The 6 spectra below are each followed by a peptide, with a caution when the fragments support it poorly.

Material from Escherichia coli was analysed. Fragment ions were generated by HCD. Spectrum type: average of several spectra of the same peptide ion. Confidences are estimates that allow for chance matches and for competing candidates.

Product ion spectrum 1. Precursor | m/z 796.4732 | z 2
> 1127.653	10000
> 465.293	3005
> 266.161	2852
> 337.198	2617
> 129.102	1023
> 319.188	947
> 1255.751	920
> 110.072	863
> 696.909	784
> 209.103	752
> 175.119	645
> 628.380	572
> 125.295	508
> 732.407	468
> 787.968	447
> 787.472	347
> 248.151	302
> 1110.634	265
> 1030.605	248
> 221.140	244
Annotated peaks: y1 = 175.119, y10 = 1030.605, y11 = 1127.653, y12 = 1255.751, y12²⁺ = 628.380, y13²⁺ = 696.909, b3 = 337.198, b4 = 465.293, y11-NH3 = 1110.634, b3-H2O = 319.188, precursor-H2O²⁺ = 787.472, precursor-NH3²⁺ = 787.968, internal AH = 209.103, internal HK = 266.161, imm. H = 110.072
Best match: KAHKPGSATIALNKR
Confidence: very likely, 90%
Monoisotopic mass: 1590.9318 Da

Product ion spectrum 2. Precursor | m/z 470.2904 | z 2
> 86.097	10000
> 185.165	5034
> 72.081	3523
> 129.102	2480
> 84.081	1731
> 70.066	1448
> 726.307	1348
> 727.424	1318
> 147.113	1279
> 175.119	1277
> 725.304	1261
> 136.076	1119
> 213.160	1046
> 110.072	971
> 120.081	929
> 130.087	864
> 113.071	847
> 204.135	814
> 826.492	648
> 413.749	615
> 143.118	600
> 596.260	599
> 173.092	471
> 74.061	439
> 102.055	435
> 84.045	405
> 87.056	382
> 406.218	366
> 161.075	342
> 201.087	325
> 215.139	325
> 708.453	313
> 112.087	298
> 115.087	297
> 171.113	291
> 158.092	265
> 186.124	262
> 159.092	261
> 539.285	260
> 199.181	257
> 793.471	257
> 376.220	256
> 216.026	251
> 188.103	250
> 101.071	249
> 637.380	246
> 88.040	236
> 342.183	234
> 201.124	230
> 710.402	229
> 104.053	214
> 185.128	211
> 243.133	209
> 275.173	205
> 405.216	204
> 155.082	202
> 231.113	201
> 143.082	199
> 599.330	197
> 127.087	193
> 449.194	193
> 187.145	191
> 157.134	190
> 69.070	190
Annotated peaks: y1 = 147.113, y2 = 204.135, y7 = 727.424, y8 = 826.492, y8²⁺ = 413.749, b2 = 213.160, b6 = 637.380, b8 = 793.471, y1-H2O = 129.102, y1-NH3 = 130.087, y2-H2O = 186.124, y7-NH3 = 710.402, a2 = 185.165, imm. P = 70.066, imm. V = 72.081, imm. K-NH3 = 84.081, imm. L/I = 86.097, imm. N = 87.056, imm. R-NH3 = 112.087
Best match: IVGRPNVGK
Confidence: toss-up, 50%
Competing matches: LVGRPNVGK (toss-up, 50%)

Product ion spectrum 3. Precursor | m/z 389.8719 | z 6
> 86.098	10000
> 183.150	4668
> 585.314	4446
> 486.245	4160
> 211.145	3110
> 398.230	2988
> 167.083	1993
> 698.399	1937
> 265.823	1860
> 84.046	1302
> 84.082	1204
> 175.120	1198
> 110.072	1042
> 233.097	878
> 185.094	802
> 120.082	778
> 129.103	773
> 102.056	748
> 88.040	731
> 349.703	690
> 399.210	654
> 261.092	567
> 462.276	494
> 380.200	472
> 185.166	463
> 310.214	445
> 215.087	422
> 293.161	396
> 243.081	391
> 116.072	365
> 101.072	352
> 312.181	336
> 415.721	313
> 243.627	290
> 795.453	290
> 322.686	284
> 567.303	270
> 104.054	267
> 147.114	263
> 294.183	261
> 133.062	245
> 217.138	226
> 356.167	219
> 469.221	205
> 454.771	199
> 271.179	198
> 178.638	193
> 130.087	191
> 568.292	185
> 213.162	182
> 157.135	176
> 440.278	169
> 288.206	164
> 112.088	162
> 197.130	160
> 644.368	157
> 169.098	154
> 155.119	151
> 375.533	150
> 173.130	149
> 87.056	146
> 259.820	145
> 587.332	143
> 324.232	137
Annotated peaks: y1 = 147.114, y3 = 440.278, y4²⁺ = 294.183, y5 = 644.368, y5²⁺ = 322.686, y6²⁺ = 380.200, y7²⁺ = 415.721, b3 = 271.179, y1-H2O = 129.103, y1-NH3 = 130.087, imm. E-H2O = 84.046, imm. K-NH3 = 84.082, imm. L/I = 86.098, imm. D = 88.040, imm. Q = 101.072, imm. E = 102.056, imm. H = 110.072, imm. R-NH3 = 112.088, imm. F = 120.082
Best match: KAAIDN[Deamidated]AIHQAQELAN[Deamidated]GFHRK
Confidence: very likely, 90%
Monoisotopic mass: 2333.1876 Da

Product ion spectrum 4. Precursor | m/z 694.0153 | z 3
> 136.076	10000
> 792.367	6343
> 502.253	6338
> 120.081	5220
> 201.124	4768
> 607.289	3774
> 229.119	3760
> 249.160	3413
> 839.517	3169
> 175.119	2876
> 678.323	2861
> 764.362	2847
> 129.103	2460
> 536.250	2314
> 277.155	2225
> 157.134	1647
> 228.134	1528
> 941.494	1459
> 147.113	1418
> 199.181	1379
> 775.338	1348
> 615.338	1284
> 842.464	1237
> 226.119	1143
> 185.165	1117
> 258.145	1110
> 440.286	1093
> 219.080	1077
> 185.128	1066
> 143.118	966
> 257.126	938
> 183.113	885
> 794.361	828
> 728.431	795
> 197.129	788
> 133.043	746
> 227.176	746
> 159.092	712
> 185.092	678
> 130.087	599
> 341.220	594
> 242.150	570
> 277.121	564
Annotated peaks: y1 = 175.119, y4 = 536.250, y5 = 607.289, y6 = 678.323, y7 = 792.367, b5 = 440.286, b11 = 941.494, y7-NH3 = 775.338, a2 = 143.118, internal NAA = 257.126, imm. C(cam) = 133.043, imm. Y = 136.076
Best match: IGVLGIC[Carbamidomethyl]GGGGYAINAAMTER
Confidence: very likely, 90%
Monoisotopic mass: 2079.0241 Da

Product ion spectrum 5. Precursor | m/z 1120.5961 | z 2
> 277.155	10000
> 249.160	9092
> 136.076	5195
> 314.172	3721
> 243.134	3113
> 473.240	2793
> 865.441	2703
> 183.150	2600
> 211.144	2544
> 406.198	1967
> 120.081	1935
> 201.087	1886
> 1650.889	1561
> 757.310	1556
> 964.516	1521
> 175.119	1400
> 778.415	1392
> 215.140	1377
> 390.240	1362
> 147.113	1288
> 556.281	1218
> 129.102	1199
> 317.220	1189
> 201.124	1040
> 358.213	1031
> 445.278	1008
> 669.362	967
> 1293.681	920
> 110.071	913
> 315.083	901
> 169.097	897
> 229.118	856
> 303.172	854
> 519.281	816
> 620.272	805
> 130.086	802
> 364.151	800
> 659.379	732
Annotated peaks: y1 = 147.113, y3 = 317.220, y4 = 445.278, y7 = 778.415, y8 = 865.441, y9 = 964.516, y12 = 1293.681, y15 = 1650.889, b2 = 277.155, b3 = 390.240, b4 = 519.281, y1-H2O = 129.102, y1-NH3 = 130.086, b6-H2O = 669.362, a2 = 249.160, internal AP = 169.097, internal PL-CO = 183.150, internal EA = 201.087, internal PL = 211.144, internal TL = 215.140, internal IE = 243.134, internal IEA = 314.172, internal PLF = 358.213, internal FDT = 364.151, internal YIE = 406.198, internal PLFD = 473.240, imm. F = 120.081, imm. Y = 136.076
Best match: IYIEAPLFDTLVSGFEQAVK
Confidence: near certain, 99%
Monoisotopic mass: 2239.1776 Da

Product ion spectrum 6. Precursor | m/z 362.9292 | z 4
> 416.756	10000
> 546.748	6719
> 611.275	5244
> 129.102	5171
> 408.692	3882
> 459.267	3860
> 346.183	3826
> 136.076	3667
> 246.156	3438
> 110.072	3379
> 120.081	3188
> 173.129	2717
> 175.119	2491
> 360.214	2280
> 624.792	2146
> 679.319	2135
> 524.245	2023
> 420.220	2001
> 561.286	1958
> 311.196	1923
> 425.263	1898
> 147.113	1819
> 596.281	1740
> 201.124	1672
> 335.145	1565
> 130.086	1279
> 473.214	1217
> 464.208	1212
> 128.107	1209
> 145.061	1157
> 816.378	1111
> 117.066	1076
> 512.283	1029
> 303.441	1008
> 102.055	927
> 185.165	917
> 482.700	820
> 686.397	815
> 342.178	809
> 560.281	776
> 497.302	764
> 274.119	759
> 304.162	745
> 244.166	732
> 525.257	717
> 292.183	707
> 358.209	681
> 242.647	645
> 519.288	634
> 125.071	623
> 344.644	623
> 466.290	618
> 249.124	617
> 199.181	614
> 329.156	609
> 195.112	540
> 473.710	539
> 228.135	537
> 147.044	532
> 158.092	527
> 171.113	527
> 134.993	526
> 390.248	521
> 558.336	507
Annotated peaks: y1 = 147.113, y3 = 390.248, y4 = 519.288, y5 = 679.319, y6 = 816.378, y6²⁺ = 408.692, y7²⁺ = 473.214, y8²⁺ = 546.748, y9²⁺ = 596.281, y10²⁺ = 624.792, b2 = 201.124, y1-H2O = 129.102, y1-NH3 = 130.086, y7-H2O²⁺ = 464.208, a2 = 173.129, internal GVF = 304.162, imm. E = 102.055, imm. H = 110.072, imm. F = 120.081, y7²⁺ isotope = 473.710
Best match: ISGVFEHC[Carbamidomethyl]ESRK
Confidence: near certain, 99%
Monoisotopic mass: 1447.6878 Da